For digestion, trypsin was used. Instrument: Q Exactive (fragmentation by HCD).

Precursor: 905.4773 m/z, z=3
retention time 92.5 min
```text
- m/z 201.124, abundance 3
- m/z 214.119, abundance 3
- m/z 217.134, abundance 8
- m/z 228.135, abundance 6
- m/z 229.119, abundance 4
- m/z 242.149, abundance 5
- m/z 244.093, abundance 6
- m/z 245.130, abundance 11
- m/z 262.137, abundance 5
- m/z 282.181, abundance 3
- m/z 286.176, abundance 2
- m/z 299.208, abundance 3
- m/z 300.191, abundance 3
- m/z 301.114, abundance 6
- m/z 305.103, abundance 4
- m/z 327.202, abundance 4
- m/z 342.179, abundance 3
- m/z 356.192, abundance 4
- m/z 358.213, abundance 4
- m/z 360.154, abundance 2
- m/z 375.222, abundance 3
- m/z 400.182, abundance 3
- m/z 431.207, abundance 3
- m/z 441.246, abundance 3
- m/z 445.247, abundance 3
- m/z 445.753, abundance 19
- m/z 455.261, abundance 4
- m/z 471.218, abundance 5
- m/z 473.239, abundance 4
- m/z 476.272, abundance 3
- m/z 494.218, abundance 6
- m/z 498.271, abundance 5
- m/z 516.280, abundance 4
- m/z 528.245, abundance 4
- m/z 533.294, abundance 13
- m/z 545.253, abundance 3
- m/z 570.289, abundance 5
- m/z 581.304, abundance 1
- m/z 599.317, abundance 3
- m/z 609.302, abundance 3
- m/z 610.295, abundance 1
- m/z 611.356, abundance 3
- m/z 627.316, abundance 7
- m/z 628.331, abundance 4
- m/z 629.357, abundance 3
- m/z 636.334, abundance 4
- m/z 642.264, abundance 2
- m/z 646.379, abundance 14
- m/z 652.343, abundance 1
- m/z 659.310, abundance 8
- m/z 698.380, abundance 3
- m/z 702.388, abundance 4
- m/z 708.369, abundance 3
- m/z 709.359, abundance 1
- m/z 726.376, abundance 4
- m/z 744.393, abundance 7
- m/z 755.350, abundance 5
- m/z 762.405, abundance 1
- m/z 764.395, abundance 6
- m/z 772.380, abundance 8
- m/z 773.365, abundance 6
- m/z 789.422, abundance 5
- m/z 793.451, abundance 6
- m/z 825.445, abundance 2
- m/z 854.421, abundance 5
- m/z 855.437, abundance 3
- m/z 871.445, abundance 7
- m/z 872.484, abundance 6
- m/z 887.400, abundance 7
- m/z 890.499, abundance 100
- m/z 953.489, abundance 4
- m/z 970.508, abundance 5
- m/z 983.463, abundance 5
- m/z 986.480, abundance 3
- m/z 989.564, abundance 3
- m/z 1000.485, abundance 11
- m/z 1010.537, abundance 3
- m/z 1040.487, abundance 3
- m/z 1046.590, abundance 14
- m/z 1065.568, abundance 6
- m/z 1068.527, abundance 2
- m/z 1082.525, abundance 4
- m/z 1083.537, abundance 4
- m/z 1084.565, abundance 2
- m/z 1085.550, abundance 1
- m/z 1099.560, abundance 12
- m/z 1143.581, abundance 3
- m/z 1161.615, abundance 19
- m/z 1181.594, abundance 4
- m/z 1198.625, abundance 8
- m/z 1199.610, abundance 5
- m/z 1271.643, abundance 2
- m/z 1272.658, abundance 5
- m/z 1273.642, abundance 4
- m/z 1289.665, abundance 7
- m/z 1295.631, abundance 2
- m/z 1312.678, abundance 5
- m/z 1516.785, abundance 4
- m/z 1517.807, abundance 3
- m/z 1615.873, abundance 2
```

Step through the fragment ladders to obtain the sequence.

For the precursor at m/z 905.4773 in charge state 3+, the neutral mass is 2713.410 Da.

Starting from water plus a proton (19.018), the y series reads from the C-terminus:
y2 262.137: +243.119 = a gap consistent with D + K, or G + W, or R + S
y3 375.222: +113.085 = L/I
y4 476.272: +101.050 = T
y5 533.294: +57.022 = G
y6 646.379: +113.085 = L/I
y7 793.451: +147.072 = F
y8 890.499: +97.048 = P
y9 989.564: +99.065 = V
y10 1046.590: +57.026 = G
y11 1161.615: +115.025 = D
y12 1289.665: +128.050 = Q
y(n) 1516.785: +227.120 = a gap consistent with A + R, or L/I + N, or Q + V
y(n) 1615.873: +99.088 = V
From the last y ion to the intact peptide (MH+): 1098.54 = an unresolved gap

With a proton (1.007) as the starting point, the b ladder from the N-terminus reads:
b2 229.119: +228.112 = a gap consistent with D + L/I, or E + V, or M + P
b4 473.239: +244.120 = a gap consistent with F + P, or L/I + M
b5 659.310: +186.071 = W
b6 773.365: +114.055 = N
b7 887.400: +114.035 = N
b8 1000.485: +113.085 = L/I
b9 1099.560: +99.075 = V
b10 1198.625: +99.065 = V
b(n) 1312.678: +114.053 = maybe N, or G + G

Given the precursor mass, the b ion at 1312.678 and the y ion at 1289.665 break bonds that are 113.08 apart: L/I

Sequence with mass gaps: [228.112][244.120]WNNLVV[114.053]LQDGVPFLGTL[243.119]. L = Leu or Ile.

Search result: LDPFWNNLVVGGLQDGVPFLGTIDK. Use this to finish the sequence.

228.112 = LD (calculated 228.111)
244.120 = PF (calculated 244.121)
114.053 = GG (calculated 114.043)
243.119 = DK (calculated 243.122)
Calculated mass 2713.412 Da; observed 2713.410 Da.

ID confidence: secure
What each peak is:
201.124,a2
214.119,internal VGG
217.134,internal PF-CO
228.135,internal NL
229.119,b2
242.149,internal LQ
244.093,internal QD
245.130,internal PF
262.137,y2
301.114,internal QDG
327.202,internal NLV
342.179,internal NNL
356.192,internal GGLQ
358.213,internal PFL
360.154,internal DPF
375.222,y3
400.182,internal QDGV
431.207,internal PFW
441.246,internal NNLV
445.247,a4
445.753,y8++
473.239,b4
476.272,y4
516.280,internal PFLGT
533.294,y5
545.253,internal PFWN
581.304,y11++
629.357,y6-NH3
636.334,y12-H2O++
646.379,y6
659.310,b5
755.350,b6-H2O
772.380,internal PFWNNL
773.365,b6
793.451,y7
872.484,y8-H2O
887.400,b7
890.499,y8
983.463,b8-NH3
989.564,y9
1000.485,b8
1046.590,y10
1082.525,b9-NH3
1083.537,b9-NH3 13C
1099.560,b9
1161.615,y11
1181.594,b10-NH3
1198.625,b10
1271.643,y12-H2O
1272.658,y12-NH3
1289.665,y12
1295.631,b12-NH3
1312.678,b12
1516.785,y15
1615.873,y16